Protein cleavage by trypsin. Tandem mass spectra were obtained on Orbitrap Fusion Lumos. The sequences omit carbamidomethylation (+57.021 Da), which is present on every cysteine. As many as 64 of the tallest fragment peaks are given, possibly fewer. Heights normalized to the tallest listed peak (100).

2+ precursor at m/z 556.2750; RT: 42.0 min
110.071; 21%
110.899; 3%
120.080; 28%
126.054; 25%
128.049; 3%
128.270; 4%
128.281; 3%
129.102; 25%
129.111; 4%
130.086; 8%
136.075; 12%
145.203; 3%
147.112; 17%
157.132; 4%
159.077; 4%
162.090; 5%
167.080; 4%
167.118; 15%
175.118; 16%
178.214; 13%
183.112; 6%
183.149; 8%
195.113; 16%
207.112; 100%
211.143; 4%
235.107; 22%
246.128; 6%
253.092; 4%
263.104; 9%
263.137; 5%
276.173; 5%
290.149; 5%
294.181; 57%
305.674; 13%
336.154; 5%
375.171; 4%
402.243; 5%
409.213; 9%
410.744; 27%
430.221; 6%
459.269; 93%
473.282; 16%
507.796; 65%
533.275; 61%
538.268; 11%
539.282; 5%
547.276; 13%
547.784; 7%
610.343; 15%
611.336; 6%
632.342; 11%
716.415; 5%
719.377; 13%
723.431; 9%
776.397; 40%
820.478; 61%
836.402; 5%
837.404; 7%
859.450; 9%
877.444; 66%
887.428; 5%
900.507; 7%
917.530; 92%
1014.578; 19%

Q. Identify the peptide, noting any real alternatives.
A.
- SFTGSVPTGMK [firm, 99%]

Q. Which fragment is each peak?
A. imm F (120.080), y1-H2O (129.102), y1-NH3 (130.086), y1 (147.112), a2 (207.112), b2 (235.107), b3 (336.154), y9-H2O^2+ (430.221), y5 (533.275), parent-H2O^2+ (547.276), y6 (632.342), y7 (719.377), y8 (776.397), y9 (877.444)

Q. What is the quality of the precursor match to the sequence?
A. Error in ppm: -2.2 (calculated m/z 556.2762).